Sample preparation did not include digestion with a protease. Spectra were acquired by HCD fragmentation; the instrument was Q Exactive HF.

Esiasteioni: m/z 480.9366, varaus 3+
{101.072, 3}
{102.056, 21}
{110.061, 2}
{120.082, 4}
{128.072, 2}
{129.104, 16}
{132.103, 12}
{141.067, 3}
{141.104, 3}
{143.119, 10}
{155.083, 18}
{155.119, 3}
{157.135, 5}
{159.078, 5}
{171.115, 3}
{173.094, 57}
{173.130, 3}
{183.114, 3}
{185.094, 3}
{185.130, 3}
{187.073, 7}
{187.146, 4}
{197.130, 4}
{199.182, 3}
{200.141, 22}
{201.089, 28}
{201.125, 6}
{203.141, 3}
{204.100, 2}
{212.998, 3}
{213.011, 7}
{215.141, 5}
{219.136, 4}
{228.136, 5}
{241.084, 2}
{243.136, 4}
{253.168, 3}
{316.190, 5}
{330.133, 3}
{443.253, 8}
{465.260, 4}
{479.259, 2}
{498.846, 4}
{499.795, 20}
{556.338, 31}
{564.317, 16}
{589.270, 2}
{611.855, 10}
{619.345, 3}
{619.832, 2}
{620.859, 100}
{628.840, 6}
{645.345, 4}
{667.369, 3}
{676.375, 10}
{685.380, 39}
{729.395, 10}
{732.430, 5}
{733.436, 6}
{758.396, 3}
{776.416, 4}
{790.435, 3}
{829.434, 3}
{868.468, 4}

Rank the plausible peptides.
  AEELIRPERNTL (99%)

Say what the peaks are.
132.10	y1 +L
729.40	y6
443.25	y7++ +R
499.80	y8++ +I
556.34	y9++ +L
620.86	y10++ +E
685.38	y11++ +E
201.09	b2 +AE
330.13	b3 +E
215.14	y2-H2O
868.47	y7-NH3
611.86	y10-H2O++
676.38	y11-H2O++
173.09	a2
243.14	EL internal
102.06	E immonium

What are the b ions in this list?
b2 and b3.